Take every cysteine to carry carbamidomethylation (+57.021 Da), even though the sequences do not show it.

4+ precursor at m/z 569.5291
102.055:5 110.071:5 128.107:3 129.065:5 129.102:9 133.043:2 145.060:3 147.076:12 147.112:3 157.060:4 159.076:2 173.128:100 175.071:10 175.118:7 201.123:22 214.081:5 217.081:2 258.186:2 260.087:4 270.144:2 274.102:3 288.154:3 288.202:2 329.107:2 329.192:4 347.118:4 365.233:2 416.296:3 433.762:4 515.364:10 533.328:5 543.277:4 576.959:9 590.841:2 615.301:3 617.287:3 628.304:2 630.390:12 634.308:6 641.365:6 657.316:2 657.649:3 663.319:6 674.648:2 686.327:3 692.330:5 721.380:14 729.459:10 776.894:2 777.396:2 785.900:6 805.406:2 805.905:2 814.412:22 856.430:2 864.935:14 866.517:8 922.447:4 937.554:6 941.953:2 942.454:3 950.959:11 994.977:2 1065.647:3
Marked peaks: 175.12 = y1, 288.20 = y2, 416.30 = y3, 515.36 = y4, 258.19 = y4^2, 630.39 = y5, 729.46 = y6, 365.23 = y6^2, 866.52 = y7, 433.76 = y7^2, 937.55 = y8, 1065.65 = y9, 533.33 = y9^2, 590.84 = y10^2, 641.37 = y11^2, 721.38 = y12^2, 785.90 = y13^2, 814.41 = y14^2, 543.28 = y14^3, 864.94 = y15^2, 576.96 = y15^3, 922.45 = y16^2, 615.30 = y16^3, 950.96 = y17^2, 634.31 = y17^3, 692.33 = y19^3, 201.12 = b2, 288.15 = b3, 776.89 = y13-18^2, 805.41 = y14-18^2, 805.91 = y14-17^2, 856.43 = y15-17^2, 941.95 = y17-18^2, 942.45 = y17-17^2, 270.14 = b3-18, 173.13 = a2, 145.06 = int SG, 147.08 = int SS-28, 157.06 = int SS-18, 159.08 = int TG, 175.07 = int SS, 217.08 = int DT, 260.09 = int SGD, 274.10 = int GDT, 347.12 = int SSGD, 102.06 = imm. E, 110.07 = imm. H, 133.04 = imm. C(cam), 777.40 = y13-18^2 isotope
Candidates, best first:
1. SLSSGDTGECTDKAHVDVKLR (0.99)
Modifications: only the fixed ones; Elemental formula: C92H155N29O36S; Theoretical neutral mass: 2274.0910 Da; Cleavages seen: 19 of 20; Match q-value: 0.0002

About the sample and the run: The digestion used trypsin. Instrument | Q Exactive HF-X.